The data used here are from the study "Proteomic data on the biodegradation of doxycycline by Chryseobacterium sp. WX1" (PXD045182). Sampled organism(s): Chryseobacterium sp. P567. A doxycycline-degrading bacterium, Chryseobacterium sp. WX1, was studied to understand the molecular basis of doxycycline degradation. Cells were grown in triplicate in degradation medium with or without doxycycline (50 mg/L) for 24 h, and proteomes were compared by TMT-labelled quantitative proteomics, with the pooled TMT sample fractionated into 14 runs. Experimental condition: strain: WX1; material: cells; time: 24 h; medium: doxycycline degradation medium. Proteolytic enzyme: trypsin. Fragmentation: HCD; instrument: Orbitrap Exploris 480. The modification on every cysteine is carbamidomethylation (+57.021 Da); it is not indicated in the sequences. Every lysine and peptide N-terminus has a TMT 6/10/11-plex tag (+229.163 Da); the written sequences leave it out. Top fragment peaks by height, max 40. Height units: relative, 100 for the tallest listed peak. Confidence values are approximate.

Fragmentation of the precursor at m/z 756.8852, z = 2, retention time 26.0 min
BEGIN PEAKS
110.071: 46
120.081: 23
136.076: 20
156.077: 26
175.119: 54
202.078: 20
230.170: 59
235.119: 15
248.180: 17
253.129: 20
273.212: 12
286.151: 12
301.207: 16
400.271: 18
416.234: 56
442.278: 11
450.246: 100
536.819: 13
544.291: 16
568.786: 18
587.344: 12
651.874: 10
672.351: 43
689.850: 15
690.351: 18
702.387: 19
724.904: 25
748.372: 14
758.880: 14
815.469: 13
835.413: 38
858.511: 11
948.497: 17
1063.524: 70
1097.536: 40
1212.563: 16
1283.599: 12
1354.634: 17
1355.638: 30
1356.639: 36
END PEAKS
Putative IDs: {"ADQQYIN[Deamidated]FQR": "99%"}
Mods: deamidation on N7 | Chemical formula: C64[13C]4H102N17[15N]O21 | Calculated monoisotopic mass: 1511.7571 Da | Error: -0.9 ppm | Backbone bonds with an ion: 8 of 9 | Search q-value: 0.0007 | Observed mass: 1511.756 Da
Annotated peaks: 175.119 y1, 450.246 y3, 1097.536 y8, 1212.563 y9, 301.207 b1, 416.234 b2, 544.291 b3, 672.351 b4, 835.413 b5, 948.497 b6, 1063.524 b7, 286.151 y2-17, 273.212 a1, 748.372 parent-17(2+), 120.081 Imm-F, 136.076 Imm-Y, 230.170 intact tag